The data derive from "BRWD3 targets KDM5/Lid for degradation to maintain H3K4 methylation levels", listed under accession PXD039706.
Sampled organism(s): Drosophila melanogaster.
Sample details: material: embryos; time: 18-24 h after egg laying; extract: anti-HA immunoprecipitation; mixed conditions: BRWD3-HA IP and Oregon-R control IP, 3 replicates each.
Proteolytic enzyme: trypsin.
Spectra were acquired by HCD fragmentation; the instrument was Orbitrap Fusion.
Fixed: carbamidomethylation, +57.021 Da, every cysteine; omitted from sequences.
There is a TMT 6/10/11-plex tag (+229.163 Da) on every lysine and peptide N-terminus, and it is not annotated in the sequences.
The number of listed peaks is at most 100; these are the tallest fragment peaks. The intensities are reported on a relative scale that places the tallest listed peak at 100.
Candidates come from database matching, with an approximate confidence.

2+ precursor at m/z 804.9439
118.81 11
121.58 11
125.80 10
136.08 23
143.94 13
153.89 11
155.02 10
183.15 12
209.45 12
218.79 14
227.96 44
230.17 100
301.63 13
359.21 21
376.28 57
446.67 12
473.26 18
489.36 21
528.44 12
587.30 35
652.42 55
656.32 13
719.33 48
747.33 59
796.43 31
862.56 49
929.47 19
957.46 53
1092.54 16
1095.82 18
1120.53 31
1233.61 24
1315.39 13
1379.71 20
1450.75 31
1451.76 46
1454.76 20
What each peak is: y1 = 376.28 | y2 = 489.36 | y3 = 652.42 | y5 = 862.56 | b1 = 359.21 | b3 = 473.26 | b4 = 587.30 | b5 = 747.33 | b7 = 957.46 | b8 = 1120.53 | b9 = 1233.61 | a5 = 719.33 | a7 = 929.47 | a8 = 1092.54 | parent-NH3(2+) = 796.43 | Imm-Y = 136.08 | tag ion = 230.17
Candidate: EGGNCPIYLK
Conf.: almost certain
Modifications: only the fixed ones
Formula: C66[13C]8H119N15[15N]2O20S
Calculated mass: 1607.8747 Da
Intensity explained: 65%
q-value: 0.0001
Protein match: Nuclear pore complex protein Nup88 (mbo, Q9GYU8)
Protein positions: 362-371
Protein's organism: Drosophila melanogaster
Precursor neutral mass: 1607.873 Da
Stretches of unproven order: P6-I7